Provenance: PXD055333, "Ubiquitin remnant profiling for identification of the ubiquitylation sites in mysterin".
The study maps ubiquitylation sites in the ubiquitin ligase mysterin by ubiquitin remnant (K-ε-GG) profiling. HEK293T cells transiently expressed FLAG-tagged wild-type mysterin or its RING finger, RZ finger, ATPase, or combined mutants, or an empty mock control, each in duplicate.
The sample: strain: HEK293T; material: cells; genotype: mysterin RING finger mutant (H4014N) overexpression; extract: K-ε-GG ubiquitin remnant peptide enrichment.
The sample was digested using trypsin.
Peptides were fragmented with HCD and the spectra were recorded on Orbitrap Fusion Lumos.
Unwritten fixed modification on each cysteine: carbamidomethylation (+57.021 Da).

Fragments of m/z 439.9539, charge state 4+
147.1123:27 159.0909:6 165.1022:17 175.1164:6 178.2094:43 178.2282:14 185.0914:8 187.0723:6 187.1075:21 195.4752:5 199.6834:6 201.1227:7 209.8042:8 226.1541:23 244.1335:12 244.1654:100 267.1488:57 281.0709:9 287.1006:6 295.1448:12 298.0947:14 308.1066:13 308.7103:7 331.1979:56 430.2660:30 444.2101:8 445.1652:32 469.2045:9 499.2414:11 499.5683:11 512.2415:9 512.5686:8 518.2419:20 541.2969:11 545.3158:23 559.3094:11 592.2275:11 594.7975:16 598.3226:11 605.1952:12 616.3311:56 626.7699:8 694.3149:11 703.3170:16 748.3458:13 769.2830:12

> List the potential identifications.
FFCHFCK(+114.04)GEVSPK - almost certain

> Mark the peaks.
ion	m/z
y1+	147.1123
internal SP	185.0914
internal GE	187.0723
internal VS	187.1075
y2-H2O+	226.1541
y2+	244.1654
a2+	267.1488
b2+	295.1448
internal CH	298.0947
internal FC	308.1066
y3+	331.1979
y4+	430.2660
internal FCH	445.1652
y5-H2O+	541.2969
y5+	559.3094
y6-H2O+	598.3226
internal CHFC	605.1952
y6+	616.3311

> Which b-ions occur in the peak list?
b2.

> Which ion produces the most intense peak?
m/z 244.1654 is assigned as y2+, that is, the last 2 residues (PK), charge 1+.

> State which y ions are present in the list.
y1, y2, y3, y4, y5 and y6.